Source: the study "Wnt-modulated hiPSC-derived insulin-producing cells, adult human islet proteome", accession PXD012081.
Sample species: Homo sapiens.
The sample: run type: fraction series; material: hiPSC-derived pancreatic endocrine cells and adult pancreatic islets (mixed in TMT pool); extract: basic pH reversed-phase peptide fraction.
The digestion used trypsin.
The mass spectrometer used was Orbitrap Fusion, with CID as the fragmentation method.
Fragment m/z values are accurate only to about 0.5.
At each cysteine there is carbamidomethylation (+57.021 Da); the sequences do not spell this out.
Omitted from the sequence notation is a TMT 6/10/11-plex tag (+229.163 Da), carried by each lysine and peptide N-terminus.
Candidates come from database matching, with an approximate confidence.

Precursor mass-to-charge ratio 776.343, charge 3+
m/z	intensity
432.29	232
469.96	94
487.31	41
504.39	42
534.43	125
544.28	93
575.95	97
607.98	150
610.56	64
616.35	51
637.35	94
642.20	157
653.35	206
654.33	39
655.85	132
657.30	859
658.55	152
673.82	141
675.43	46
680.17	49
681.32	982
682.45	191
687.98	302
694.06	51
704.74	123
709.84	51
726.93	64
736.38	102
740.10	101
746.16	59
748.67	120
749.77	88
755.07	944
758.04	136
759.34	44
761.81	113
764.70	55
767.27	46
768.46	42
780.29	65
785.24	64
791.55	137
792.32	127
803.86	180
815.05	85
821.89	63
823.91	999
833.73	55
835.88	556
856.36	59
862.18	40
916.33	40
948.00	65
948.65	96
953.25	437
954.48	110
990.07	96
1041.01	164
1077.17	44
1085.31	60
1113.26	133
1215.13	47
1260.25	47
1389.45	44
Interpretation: AWGHPCEM(ox)CPAQPQPCR (very strong, 99%)
Modifications: oxidation on M8; Molecular formula: C94[13C]4H148N29[15N]O28S4; Calculated mass: 2326.0067 Da; Bonds covered: 12 of 16; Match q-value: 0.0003; From protein: Fibrillin-2 (FBN2, P35556); Organism: Homo sapiens
Peak labels: 432.29 is y(3) | 469.96 is b(6)^2 | 487.31 is b(2) | 534.43 is b(7)^2 | 544.28 is b(3) | 607.98 is b(8)^2 | 653.35 is a(4) | 657.30 is y(5) | 681.32 is b(4) | 682.45 is b(4) 13C | 687.98 is b(9)^2 | 736.38 is b(10)^2 | 785.24 is y(6) | 823.91 is y(13)^2 | 835.88 is b(12)^2 | 856.36 is y(7) | 948.65 is b(14)^2 | 953.25 is y(8) | 1077.17 is b(16)^2 | 1113.26 is y(9) | 1389.45 is y(11)